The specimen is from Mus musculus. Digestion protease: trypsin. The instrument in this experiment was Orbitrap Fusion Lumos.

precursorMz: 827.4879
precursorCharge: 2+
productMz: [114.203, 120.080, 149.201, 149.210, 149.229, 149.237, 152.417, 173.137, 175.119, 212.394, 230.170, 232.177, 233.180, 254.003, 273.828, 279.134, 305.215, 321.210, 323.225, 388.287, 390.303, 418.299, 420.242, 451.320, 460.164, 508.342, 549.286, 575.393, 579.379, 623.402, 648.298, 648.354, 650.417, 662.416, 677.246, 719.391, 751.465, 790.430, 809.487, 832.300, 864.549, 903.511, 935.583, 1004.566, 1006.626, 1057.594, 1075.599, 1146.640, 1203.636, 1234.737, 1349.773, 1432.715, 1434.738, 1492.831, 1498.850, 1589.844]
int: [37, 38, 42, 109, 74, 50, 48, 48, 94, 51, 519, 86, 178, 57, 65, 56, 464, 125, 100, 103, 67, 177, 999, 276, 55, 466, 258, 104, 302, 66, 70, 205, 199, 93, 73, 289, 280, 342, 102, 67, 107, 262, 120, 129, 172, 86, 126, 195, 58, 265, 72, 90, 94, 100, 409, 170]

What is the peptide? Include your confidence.
[+304.2071]-N[+0.9840]EVAALTAAGK[+304.2071] (confidence 99%)

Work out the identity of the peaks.
420.242 b1
508.342 y2
305.215 cleaved tag
790.430 b5
579.379 y3
719.391 b4
751.465 y5
451.320 y1
1234.737 y10
903.511 b6
549.286 b2
648.354 b3
650.417 y4
1146.640 b9
1006.626 y8
1004.566 b7
1075.599 b8
935.583 y7
864.549 y6
1057.594 b8-H2O

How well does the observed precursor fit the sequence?
Taking 827.4870 as the calculated m/z, the error equals +1.1 ppm.

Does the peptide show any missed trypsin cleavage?
None were missed.

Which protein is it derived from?
ATP synthase F(1) complex subunit gamma, mitochondrial (Atp5f1c, Q91VR2), residues 116 to 126.

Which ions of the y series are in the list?
y1, y2, y3, y4, y5, y6, y7, y8 and y10.